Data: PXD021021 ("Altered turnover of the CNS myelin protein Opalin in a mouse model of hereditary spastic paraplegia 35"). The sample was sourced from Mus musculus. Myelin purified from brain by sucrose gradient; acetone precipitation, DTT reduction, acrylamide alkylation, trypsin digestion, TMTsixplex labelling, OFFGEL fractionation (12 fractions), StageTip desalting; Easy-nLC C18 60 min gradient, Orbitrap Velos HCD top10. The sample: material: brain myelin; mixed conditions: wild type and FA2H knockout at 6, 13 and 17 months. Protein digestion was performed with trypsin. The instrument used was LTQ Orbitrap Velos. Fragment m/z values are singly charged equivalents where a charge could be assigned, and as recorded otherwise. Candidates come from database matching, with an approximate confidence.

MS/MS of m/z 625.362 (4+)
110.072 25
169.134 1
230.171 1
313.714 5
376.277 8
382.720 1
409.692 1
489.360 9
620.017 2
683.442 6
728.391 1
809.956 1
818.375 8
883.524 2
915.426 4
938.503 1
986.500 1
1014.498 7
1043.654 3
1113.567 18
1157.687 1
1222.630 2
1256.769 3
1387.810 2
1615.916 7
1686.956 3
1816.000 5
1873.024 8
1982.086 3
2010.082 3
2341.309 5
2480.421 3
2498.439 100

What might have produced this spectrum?
* (tmt)-DLK(tmt)LDNVMLDAEGHIK(tmt) (99%)

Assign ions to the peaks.
- 2498.439: precursor
- 110.072: imm. H
- 489.360: y2
- 376.277: y1
- 1873.024: b13
- 1615.916: b10
- 683.442: y4
- 313.714: y3^2
- 1816.000: b12
- 2010.082: b14
- 1256.769: b7
- 1043.654: b5
- 1686.956: b11
- 1982.086: a14
- 883.524: y6
- 1387.810: b8
- 1157.687: b6
- 728.391: y11^2
- 230.171: intact tag

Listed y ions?
y1, y2, y3, y4, y6 and y11.

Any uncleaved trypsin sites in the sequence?
Missed after K3; count 1.